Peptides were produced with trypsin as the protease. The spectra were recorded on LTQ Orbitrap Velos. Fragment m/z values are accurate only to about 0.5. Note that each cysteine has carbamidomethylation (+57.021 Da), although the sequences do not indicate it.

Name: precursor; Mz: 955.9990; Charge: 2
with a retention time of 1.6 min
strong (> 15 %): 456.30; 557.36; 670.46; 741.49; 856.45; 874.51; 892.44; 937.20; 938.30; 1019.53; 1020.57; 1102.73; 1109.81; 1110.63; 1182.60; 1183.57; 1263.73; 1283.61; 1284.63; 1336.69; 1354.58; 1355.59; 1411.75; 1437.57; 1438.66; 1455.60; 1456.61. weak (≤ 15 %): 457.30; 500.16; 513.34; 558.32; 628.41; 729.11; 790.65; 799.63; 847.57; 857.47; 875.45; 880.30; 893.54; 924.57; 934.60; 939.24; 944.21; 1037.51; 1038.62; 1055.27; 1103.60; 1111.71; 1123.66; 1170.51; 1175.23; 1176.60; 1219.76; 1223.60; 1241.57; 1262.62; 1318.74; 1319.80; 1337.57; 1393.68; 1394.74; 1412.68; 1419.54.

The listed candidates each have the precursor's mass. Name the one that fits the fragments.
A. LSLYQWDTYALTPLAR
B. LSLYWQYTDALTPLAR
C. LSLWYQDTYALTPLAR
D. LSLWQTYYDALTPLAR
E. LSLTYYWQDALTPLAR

Select D (LSLWQTYYDALTPLAR). Match counts for b and y ions: 9 for A, 11 for B, 11 for C, 19 for D and 11 for E.

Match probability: 0.99
Matched peaks: y4 at 456.30 | y5 at 557.36 | y6 at 670.46 | y7 at 741.49 | y8 at 856.45 | y9 at 1019.53 | y10 at 1182.60 | y11 at 1283.61 | y12 at 1411.75 | y13++ at 799.63 | b4 at 500.16 | b5 at 628.41 | b7 at 892.44 | b9 at 1170.51 | b10 at 1241.57 | b11 at 1354.58 | b12 at 1455.60 | y12-H2O at 1393.68 | b7-H2O at 874.51 | b8-H2O at 1037.51 | b10-H2O at 1223.60 | b11-H2O at 1336.69 | y4 M+1 at 457.30 | y5 M+1 at 558.32 | y8 M+1 at 857.47 | b7 M+1 at 893.54 | y9 M+1 at 1020.57 | y10 M+1 at 1183.57 | y11 M+1 at 1284.63 | b11 M+1 at 1355.59 | y12-H2O M+1 at 1394.74 | y12 M+1 at 1412.68 | b12 M+1 at 1456.61